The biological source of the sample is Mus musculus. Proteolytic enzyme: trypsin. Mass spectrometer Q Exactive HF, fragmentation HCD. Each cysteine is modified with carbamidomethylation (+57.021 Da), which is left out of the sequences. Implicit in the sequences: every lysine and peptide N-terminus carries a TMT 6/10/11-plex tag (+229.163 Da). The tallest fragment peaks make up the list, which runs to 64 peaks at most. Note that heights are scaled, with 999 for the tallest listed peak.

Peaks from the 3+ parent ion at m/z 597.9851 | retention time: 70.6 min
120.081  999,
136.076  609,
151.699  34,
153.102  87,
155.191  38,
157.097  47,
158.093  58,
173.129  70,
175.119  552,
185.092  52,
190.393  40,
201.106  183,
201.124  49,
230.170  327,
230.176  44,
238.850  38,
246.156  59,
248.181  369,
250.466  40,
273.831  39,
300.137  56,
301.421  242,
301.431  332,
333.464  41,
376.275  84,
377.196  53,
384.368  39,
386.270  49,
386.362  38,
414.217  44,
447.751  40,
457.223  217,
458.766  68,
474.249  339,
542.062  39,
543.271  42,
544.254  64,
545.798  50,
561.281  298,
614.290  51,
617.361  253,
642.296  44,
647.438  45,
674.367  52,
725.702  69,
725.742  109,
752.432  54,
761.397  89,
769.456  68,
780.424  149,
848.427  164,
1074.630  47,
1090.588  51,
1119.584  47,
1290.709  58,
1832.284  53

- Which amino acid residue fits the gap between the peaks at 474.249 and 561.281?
  The gap is 87.032, which matches serine (S), residue mass 87.032.

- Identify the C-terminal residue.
  Arginine (R).

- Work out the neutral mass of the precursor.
  From (m/z − 1.00728) × 3 we get 1790.933 Da.

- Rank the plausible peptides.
  RFTYFSSLSPMAR
Confidence: confident

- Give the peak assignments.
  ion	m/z
imm. F	120.081
imm. Y	136.076
SP-CO internal	157.097
y(1)-NH3	158.093
SL-CO internal	173.129
y(1)	175.119
SP internal	185.092
SL internal	201.124
cleaved tag	230.170
y(2)	246.156
PMA internal	300.137
y(3)	377.196
b(1)	386.270
y(4)-NH3	457.223
y(4)	474.249
y(5)-H2O	543.271
y(5)-NH3	544.254
y(5)	561.281
b(3)-NH3	617.361
y(6)	674.367
y(7)	761.397
b(4)-NH3	780.424
y(8)	848.427

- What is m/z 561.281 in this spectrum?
  Ion: y(5). m/z: 561.281. Corresponds to the last 5 residues (SPMAR), charge 1+.

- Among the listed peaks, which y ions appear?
  y1, y2, y3, y4, y5, y6, y7 and y8.

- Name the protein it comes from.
  Uncharacterized protein C1orf198 homolog (Q8C3W1), residues 29 to 41.

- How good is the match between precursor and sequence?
  The calculated m/z comes out at 597.9853, for an error of -0.3 ppm.